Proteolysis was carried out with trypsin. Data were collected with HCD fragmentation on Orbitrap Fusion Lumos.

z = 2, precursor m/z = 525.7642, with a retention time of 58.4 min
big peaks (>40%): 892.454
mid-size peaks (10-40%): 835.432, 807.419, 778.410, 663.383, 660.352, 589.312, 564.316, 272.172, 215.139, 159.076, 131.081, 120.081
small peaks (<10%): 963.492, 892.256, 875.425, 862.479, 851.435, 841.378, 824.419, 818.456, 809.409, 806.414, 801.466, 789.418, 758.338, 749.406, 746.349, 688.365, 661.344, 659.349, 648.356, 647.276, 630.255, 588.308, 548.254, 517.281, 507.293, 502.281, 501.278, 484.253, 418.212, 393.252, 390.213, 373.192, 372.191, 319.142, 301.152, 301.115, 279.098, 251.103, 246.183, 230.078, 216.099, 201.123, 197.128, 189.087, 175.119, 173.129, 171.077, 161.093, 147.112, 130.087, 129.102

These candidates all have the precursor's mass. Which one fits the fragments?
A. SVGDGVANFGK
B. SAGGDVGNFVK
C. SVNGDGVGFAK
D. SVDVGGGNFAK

Answer: B
Series b and y, matched ions: 2 for A, 12 for B, 3 for C and 3 for D.

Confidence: almost certain, 99%
Marked peaks: 120.081: imm. F | 129.102: y1-H2O+ | 130.087: y1-NH3+ | 131.081: a2+ | 147.112: y1+ | 159.076: b2+ | 216.099: b3+ | 230.078: int(GGD) | 246.183: y2+ | 301.115: int(AGGD) | 319.142: int(GNF) | 393.252: y3+ | 418.212: int(VGNF) | 507.293: y4+ | 564.316: y5+ | 663.383: y6+ | 778.410: y7+ | 835.432: y8+ | 875.425: y9-NH3+ | 892.454: y9+ | 963.492: y10+